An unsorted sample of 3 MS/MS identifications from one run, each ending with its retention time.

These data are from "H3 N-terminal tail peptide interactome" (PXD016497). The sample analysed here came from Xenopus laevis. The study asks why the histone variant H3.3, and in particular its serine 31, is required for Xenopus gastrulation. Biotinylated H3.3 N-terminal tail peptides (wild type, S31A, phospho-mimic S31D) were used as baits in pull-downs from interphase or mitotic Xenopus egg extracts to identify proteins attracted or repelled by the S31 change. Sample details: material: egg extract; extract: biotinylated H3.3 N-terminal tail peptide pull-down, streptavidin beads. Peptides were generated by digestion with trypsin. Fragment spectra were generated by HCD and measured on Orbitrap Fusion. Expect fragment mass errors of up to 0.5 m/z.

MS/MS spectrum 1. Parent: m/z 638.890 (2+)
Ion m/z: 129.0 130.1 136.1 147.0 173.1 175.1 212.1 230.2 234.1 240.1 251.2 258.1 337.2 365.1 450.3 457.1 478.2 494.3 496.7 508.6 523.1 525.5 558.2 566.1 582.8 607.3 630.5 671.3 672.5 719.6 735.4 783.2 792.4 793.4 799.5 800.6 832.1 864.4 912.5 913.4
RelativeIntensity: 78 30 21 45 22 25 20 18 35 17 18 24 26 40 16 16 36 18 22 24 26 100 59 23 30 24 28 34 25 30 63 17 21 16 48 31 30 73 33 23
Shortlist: {"AGVHIKLPNLSK": "99%"}
Explained peaks: 129.0: b2, 147.0: y1, 234.1: y2, 337.2: a4, 365.1: b4, 450.3: a5, 478.2: b5, 525.5: y9++, 558.2: y5, 566.1: y10-H2O++ or b11++, 671.3: y6, 799.5: y7, 800.6: y7 M+1, 912.5: y8, 913.4: y8 M+1
Eluted at 28.2 min

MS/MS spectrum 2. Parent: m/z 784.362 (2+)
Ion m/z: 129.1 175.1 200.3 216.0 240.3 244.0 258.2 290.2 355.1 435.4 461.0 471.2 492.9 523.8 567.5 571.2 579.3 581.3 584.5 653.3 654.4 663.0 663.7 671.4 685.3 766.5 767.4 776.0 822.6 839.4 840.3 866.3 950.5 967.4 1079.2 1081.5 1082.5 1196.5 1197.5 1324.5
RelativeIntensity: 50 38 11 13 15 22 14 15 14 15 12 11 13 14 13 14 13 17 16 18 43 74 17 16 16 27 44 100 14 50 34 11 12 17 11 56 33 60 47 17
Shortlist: {"NEKDNQGESMFLR": "99%"}
Explained peaks: 175.1: y1, 216.0: a2, 244.0: b2, 355.1: b3-NH3, 435.4: y3, 653.3: y5, 663.0: y11++, 839.4: y7, 840.3: y7 M+1, 967.4: y8, 1081.5: y9, 1082.5: y9 M+1, 1196.5: y10, 1197.5: y10 M+1, 1324.5: y11
Eluted at 23.7 min

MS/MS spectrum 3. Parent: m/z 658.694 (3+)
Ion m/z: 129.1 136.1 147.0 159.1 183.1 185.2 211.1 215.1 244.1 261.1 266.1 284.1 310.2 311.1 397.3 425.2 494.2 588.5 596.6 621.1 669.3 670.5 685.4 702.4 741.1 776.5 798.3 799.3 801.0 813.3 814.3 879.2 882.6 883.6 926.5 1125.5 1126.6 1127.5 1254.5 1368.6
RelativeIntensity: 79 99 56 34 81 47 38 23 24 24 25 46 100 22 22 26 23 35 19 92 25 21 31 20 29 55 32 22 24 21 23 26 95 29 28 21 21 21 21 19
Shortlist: {"LPPSVLLEAQKEMIDYK": "99%"}
Explained peaks: 129.1: y1-H2O, 136.1: Imm-Y, 147.0: y1, 183.1: a2, 211.1: b2, 310.2: y2, 425.2: y3, 494.2: b5, 621.1: y16+++, 669.3: y5, 702.4: b7-H2O, 741.1: y12++, 798.3: y6, 882.6: y15++, 926.5: y7, 1125.5: y9, 1254.5: y10
Eluted at 70.4 min